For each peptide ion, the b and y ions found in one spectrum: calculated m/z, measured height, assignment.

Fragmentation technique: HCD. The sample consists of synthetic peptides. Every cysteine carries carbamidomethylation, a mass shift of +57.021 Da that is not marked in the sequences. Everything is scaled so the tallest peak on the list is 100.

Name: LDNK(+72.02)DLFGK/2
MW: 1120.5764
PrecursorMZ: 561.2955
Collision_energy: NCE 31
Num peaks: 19
147.113 73 y(1)
204.134 100 y(2)
229.118 68 b(2)
272.142 1 b(4)++
290.160 6 y(5)++
343.161 22 b(3)
351.203 96 y(3)
386.198 1 b(6)++
447.240 17 y(7)++
459.732 3 b(7)++
464.287 27 y(4)
488.243 17 b(8)++
543.277 51 b(4)
579.314 46 y(5)
658.304 19 b(5)
771.388 6 b(6)
779.430 31 y(6)
893.473 54 y(7)
1008.500 66 y(8)

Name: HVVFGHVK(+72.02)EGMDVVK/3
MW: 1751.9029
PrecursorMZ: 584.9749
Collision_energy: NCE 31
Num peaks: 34
147.113 100 y(1)
173.128 6 y(3)++
237.135 90 b(2)
246.181 56 y(2)
336.203 9 b(3)
339.180 34 b(6)++
345.250 23 y(3)
388.714 16 b(7)++
460.277 10 y(4)
483.271 15 b(4)
488.772 37 b(8)++
489.252 9 y(8)++
538.786 11 y(9)++
540.293 42 b(5)
553.293 25 b(9)++
581.804 11 b(10)++
591.317 4 y(5)
607.316 10 y(10)++
635.827 14 y(11)++
648.339 24 y(6)
677.352 28 b(6)
704.838 73 b(12)++
709.361 19 y(12)++
754.372 1 b(13)++
758.895 43 y(13)++
776.420 18 b(7)
777.381 31 y(7)
808.429 40 y(14)++
976.536 7 b(8)
977.497 31 y(8)
1076.566 10 y(9)
1105.579 2 b(9)
1270.646 3 y(11)
1408.668 1 b(12)

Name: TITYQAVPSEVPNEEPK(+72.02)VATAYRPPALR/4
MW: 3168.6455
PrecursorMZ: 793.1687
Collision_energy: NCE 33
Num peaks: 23
175.119 9 y(1)
215.139 7 b(2)
316.187 2 b(3)
472.277 2 y(12)+++
472.277 2 y(8)++
504.628 6 y(13)+++
553.346 6 y(5)
558.320 4 y(10)++
607.854 4 y(11)++
661.022 21 y(17)+++
678.346 9 b(6)
707.912 2 y(12)++
756.438 61 y(13)++
777.414 4 b(7)
820.960 22 y(14)++
831.443 2 y(22)+++
885.481 14 y(15)++
942.502 20 y(16)++
991.029 100 y(17)++
1040.563 3 y(18)++
1090.542 2 b(10)
1105.084 2 y(19)++
1197.127 9 y(21)++

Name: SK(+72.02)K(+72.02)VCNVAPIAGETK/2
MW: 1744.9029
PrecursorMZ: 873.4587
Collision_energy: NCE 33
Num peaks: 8
147.113 69 y(1)
288.155 45 b(2)
434.225 23 y(4)
488.271 89 b(3)
505.262 38 y(5)
587.340 26 b(4)
715.398 100 y(7)
786.436 59 y(8)

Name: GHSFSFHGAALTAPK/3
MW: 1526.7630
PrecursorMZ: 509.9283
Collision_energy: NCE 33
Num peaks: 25
147.113 44 y(1)
195.088 80 b(2)
244.166 100 y(2)
282.120 13 b(3)
315.203 13 y(3)
400.677 6 b(7)++
416.250 7 y(4)
429.188 15 b(4)
433.248 25 y(9)++
464.707 17 b(9)++
500.225 29 b(10)++
506.782 4 y(10)++
516.220 7 b(5)
550.298 5 y(11)++
556.767 6 b(11)++
600.372 6 y(6)
607.291 3 b(12)++
623.833 5 y(12)++
642.810 19 b(13)++
663.289 16 b(6)
667.349 20 y(13)++
671.409 7 y(7)
728.430 31 y(8)
865.489 9 y(9)
999.443 4 b(10)

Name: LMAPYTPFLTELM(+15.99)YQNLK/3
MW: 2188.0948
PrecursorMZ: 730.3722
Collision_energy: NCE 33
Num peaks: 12
147.113 46 y(1)
245.132 100 b(2)
260.197 24 y(2)
374.240 31 y(3)
502.298 18 y(4)
665.362 50 y(5)
677.333 20 b(6)
812.397 36 y(6)
921.454 28 b(8)
925.481 34 y(7)
1054.524 18 y(8)
1155.571 37 y(9)

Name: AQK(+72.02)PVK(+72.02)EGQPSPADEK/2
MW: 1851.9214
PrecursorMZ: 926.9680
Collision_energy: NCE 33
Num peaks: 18
147.113 10 y(1)
200.103 29 b(2)
276.155 13 y(2)
391.182 12 y(3)
400.219 92 b(3)
559.272 50 y(5)
596.340 7 b(5)
646.304 8 y(6)
727.362 18 y(13)++
743.357 100 y(7)
796.456 5 b(6)
827.420 13 y(14)++
925.499 4 b(7)
928.437 36 y(9)
1057.480 28 y(10)
1257.596 30 y(11)
1356.664 5 y(12)
1453.717 98 y(13)